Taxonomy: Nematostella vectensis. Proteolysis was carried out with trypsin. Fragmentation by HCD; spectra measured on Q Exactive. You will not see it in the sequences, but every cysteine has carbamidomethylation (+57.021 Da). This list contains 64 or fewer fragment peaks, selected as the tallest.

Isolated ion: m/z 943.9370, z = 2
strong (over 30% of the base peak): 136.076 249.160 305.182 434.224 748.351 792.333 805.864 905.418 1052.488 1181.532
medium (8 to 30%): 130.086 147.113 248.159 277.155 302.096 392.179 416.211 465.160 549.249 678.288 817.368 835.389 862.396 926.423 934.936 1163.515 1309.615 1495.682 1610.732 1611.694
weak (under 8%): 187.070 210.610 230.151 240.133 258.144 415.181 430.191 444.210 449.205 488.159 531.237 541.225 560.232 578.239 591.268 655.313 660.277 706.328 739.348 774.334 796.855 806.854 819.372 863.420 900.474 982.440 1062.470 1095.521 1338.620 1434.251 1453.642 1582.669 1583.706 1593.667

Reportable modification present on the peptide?
No reportable modification.

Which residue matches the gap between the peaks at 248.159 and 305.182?
Delta = 57.023; match: glycine (G) (residue mass 57.021).

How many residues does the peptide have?
Residues: 16.

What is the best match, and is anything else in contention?
YIDGEKEFLNEDEGTK
Probability: 0.99
Could also be: none in contention

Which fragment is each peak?
m/z 147.11: y(1)
m/z 248.16: y(2)
m/z 305.18: y(3)
m/z 434.22: y(4)
m/z 549.25: y(5)
m/z 678.29: y(6)
m/z 792.33: y(7)
m/z 905.42: y(8)
m/z 1052.49: y(9)
m/z 1181.53: y(10)
m/z 591.27: y(10)^2+
m/z 1309.62: y(11)
m/z 655.31: y(11)^2+
m/z 1495.68: y(13)
m/z 748.35: y(13)^2+
m/z 1610.73: y(14)
m/z 805.86: y(14)^2+
m/z 862.40: y(15)^2+
m/z 277.16: b(2)
m/z 392.18: b(3)
m/z 449.21: b(4)
m/z 578.24: b(5)
m/z 706.33: b(6)
m/z 835.39: b(7)
m/z 982.44: b(8)
m/z 1095.52: b(9)
m/z 1338.62: b(11)
m/z 1453.64: b(12)
m/z 1582.67: b(13)
m/z 130.09: y(1)-NH3
m/z 230.15: y(2)-H2O
m/z 416.21: y(4)-H2O
m/z 531.24: y(5)-H2O
m/z 660.28: y(6)-H2O
m/z 774.33: y(7)-H2O
m/z 444.21: y(8)-H2O^2+
m/z 1163.52: y(10)-H2O
m/z 739.35: y(13)-H2O^2+
m/z 1593.67: y(14)-NH3
m/z 796.86: y(14)-H2O^2+
m/z 560.23: b(5)-H2O
m/z 817.37: b(7)-H2O
m/z 249.16: a(2)
m/z 934.94: precursor-H2O^2+
m/z 187.07: int GE
m/z 240.13: int EK-H2O
m/z 258.14: int EK
m/z 302.10: int DGE
m/z 415.18: int IDGE
m/z 430.19: int DGEK
m/z 488.16: int NEDE
m/z 136.08: imm(Y)